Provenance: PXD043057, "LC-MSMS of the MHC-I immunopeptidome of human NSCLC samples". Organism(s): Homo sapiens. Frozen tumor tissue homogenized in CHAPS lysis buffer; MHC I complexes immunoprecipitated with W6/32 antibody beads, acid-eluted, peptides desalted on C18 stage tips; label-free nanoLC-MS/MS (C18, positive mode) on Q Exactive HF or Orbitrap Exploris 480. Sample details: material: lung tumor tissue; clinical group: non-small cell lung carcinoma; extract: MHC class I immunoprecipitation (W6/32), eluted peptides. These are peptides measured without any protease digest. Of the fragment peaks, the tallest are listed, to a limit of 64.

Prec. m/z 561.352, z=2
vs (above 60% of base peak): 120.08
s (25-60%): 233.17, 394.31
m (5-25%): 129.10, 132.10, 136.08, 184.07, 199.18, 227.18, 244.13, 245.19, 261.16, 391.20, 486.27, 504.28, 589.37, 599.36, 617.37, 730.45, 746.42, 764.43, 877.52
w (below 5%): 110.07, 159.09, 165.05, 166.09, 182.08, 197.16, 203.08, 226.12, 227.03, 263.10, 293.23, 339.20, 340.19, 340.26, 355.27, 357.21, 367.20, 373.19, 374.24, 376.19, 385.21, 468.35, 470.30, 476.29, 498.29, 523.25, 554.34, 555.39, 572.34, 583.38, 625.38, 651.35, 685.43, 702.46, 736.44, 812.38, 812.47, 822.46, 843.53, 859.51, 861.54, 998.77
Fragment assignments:
mz,ion
132.10,y1+
245.19,y2+
861.54,y7+
261.16,b2+
523.25,b4+
651.35,b5+
764.43,b6+
877.52,b7+
227.18,y2-H2O+
340.26,y3-H2O+
843.53,y7-H2O+
746.42,b6-H2O+
859.51,b7-H2O+
233.17,a2+
736.44,a6+
244.13,internal-DK
263.10,internal-FD
355.27,internal-KLL
357.21,internal-DKL
376.19,internal-LFD
391.20,internal-FDK
468.35,internal-KLLL
470.30,internal-DKLL
504.28,internal-LFDK
120.08,imm(F)
What it could be:
1. FLFDKLLLI, tentative, 60%
2. LFLFDKLLL, tentative, 40%
Precursor neutral mass: 1120.689 Da